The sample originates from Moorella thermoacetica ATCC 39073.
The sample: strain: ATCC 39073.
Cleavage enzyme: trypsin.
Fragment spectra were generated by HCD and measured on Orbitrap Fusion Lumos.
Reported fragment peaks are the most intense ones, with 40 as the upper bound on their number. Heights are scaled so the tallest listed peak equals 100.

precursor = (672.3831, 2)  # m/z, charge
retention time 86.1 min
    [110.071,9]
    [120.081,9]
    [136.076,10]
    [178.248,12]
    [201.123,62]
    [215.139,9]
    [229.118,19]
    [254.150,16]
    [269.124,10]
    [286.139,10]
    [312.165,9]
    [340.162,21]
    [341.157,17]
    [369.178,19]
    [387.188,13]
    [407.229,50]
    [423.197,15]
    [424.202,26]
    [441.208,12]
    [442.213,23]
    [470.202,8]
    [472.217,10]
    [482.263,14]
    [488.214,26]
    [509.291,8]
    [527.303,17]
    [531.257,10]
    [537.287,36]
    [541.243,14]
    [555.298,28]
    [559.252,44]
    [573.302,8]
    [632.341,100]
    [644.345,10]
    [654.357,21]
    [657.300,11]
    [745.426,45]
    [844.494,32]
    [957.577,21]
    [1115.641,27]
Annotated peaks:
m/z 407.23: y3 +PYK
m/z 632.34: y6 +PGA
m/z 745.43: y7 +L
m/z 844.49: y8 +V
m/z 957.58: y9 +L
m/z 1115.64: y11 +GT
m/z 229.12: b2 +DI
m/z 286.14: b3 +G
m/z 387.19: b4 +T
m/z 369.18: b4-18
m/z 482.26: b5-18
m/z 201.12: a2
m/z 215.14: TL internal
m/z 136.08: imm Y
ID: DIGTLVLPGAPYK - firm
Precursor mass error: +1.5 ppm
Explained intensity: 50%
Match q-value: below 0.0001
Order not shown by the fragments: D1-I2, P8-A10, P11-K13